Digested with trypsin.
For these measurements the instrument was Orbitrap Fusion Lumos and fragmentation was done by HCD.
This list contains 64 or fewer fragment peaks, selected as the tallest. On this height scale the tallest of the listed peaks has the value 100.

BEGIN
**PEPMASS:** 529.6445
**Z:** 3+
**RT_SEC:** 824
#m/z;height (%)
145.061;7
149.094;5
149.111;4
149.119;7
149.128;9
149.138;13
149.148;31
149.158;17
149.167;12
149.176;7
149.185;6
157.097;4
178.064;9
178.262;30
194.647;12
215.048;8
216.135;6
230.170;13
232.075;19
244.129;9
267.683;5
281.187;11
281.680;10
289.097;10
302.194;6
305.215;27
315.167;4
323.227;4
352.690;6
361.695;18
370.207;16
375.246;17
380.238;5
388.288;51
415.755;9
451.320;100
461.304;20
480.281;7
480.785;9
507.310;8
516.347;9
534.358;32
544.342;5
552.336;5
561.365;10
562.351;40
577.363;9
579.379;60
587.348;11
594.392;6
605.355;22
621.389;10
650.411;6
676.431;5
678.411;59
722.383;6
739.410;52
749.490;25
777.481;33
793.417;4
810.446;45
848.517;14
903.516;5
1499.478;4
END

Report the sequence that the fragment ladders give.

The precursor m/z of 529.6445 at charge 3+ translates to a neutral mass of 1585.912 Da.

For the y series, read from the C-terminus and start from water plus a proton (19.018):
y1 451.320: +432.302 = K(+304.21)
y2 579.379: +128.059 = Q
y3 739.410: +160.031 = C(+57.02)
y4 810.446: +71.036 = A
The whole peptide (MH+) lies 776.47 above the last y ion, matching a stretch that the mass alone does not identify

b series from the N-terminal end, starting value H+ (1.007):
b2 534.358: +533.351 = a gap consistent with K(+304.21) + T
b3 621.389: +87.031 = S
b4 678.411: +57.022 = G
b5 777.481: +99.070 = V
b6 848.517: +71.036 = A
Between the last b ion and the whole peptide (MH+ - H2O): 720.39 = a stretch that the mass alone does not identify

What the steps support is <gap 533.351>SGVAC(cam)QK(tmtpro); they leave the rest open.

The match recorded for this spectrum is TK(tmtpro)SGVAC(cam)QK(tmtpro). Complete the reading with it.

TK(tmtpro) weighs 533.350, for the gap of 533.351.
Its calculated mass is 1585.911 Da, and the precursor gives 1585.912.

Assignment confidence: secure
Ions assigned: 145.061 = internal SG; 157.097 = internal GV; 232.075 = internal AC(cam); 244.129 = internal SGV; 267.683 = b2(2+); 281.680 = y2-NH3(2+); 289.097 = internal C(cam)Q; 302.194 = b3-H2O(2+); 305.215 = intact tag; 315.167 = internal SGVA; 361.695 = y3-NH3(2+); 370.207 = y3(2+); 380.238 = b5-H2O(2+); 415.755 = b6-H2O(2+); 451.320 = y1; 516.347 = b2-H2O; 534.358 = b2; 561.365 = y2-H2O; 562.351 = y2-NH3; 577.363 = internal K(tmtpro)SG; 579.379 = y2; 621.389 = b3; 676.431 = internal K(tmtpro)SGV; 678.411 = b4; 722.383 = y3-NH3; 739.410 = y3; 749.490 = a5; 777.481 = b5; 793.417 = y4-NH3; 810.446 = y4; 848.517 = b6